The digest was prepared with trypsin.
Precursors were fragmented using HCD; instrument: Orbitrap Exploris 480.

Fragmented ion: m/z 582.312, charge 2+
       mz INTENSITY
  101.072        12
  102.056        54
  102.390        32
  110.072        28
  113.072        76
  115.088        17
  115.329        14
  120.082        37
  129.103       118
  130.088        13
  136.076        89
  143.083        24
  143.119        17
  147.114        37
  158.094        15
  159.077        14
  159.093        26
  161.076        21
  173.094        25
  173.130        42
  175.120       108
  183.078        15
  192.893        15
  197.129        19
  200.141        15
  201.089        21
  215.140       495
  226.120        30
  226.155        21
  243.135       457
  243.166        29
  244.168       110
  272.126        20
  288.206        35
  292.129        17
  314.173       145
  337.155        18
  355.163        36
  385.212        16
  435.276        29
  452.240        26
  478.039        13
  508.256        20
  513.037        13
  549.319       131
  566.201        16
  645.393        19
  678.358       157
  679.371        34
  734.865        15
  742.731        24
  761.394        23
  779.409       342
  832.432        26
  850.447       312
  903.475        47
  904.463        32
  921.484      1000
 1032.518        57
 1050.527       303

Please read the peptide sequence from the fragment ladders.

Precursor (2+) at m/z 582.312: neutral mass 1162.609 Da.

y ions, from the C-terminus, starting at water plus a proton (19.018):
y1 175.120: +156.102 = R
y2 288.206: +113.086 = L/I
y3 435.276: +147.070 = F
y4 549.319: +114.043 = N
y5 678.358: +129.039 = E
y6 779.409: +101.051 = T
y7 850.447: +71.038 = A
y8 921.484: +71.037 = A
y9 1050.527: +129.043 = E
Spacing between the final y ion and MH+: 113.09 = L/I

b series, N-terminal residue first, counted from a proton (1.007):
b2 243.135: +242.128 = possibly E + L/I, or K + N (order not shown)
b3 314.173: +71.038 = A
b4 385.212: +71.039 = A

We match the spectrum to IEAATENFLR, calculated mass 1162.598 Da. The ladders do not distinguish L from I.

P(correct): 99%
Peak labels: y1 +R 175.120, y2 +L 288.206, y3 +F 435.276, y4 +N 549.319, y5 +E 678.358, y6 +T 779.409, y7 +A 850.447, y8 +A 921.484, y9 +E 1050.527, b2 +IE 243.135, b3 +A 314.173, b4 +A 385.212, y1-17 158.094, y6-18 761.394, y7-18 832.432, y8-18 903.475, y8-17 904.463, y8-18^2+ 452.240, y9-18 1032.518, a2 215.140, int. AA-28 115.088, int. AA 143.083, int. AT 173.094, int. EA-18 183.078, int. EA 201.089, int. EAA 272.126, imm E 102.056, imm F 120.082